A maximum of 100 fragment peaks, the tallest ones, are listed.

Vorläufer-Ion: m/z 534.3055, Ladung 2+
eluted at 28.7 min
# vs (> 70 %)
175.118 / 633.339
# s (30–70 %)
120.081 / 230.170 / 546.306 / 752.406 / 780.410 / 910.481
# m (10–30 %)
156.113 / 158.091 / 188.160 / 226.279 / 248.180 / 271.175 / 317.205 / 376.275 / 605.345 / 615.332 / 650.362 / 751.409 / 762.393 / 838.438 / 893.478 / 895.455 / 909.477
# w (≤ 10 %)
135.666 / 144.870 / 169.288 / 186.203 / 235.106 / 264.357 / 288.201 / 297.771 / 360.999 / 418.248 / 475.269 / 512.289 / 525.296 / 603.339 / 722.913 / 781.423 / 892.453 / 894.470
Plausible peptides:
- (tmt)-STGASFIR	99%
Modifications: a TMT 6/10/11-plex tag on the N-terminus
Theoretical neutral mass: 1066.5974 Da
Error: -0.9 ppm
Matched intensity: 64%
From protein: Unconventional myosin-VI (MYO6, Q9UM54)
Species: Homo sapiens
Residues the ladder does not order: none
Peak labels: 175.118 (y1); 288.201 (y2); 650.362 (y6); 751.409 (y7); 317.205 (b1); 418.248 (b2); 475.269 (b3); 546.306 (b4); 633.339 (b5); 780.410 (b6); 893.478 (b7); 158.091 (y1-NH3); 271.175 (y2-NH3); 615.332 (b5-H2O); 762.393 (b6-H2O); 605.345 (a5); 525.296 (precursor-H2O++); 235.106 (internal SF); 120.081 (imm. F); 230.170 (intact tag)

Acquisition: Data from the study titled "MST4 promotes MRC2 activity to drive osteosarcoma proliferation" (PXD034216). Taxonomy: Homo sapiens. Sample details: strain: SaOS-2; material: osteosarcoma cells; tmt mix: MST4 overexpression and empty vector control, three replicates each. The protease used was trypsin. These are HCD spectra acquired on Orbitrap Fusion.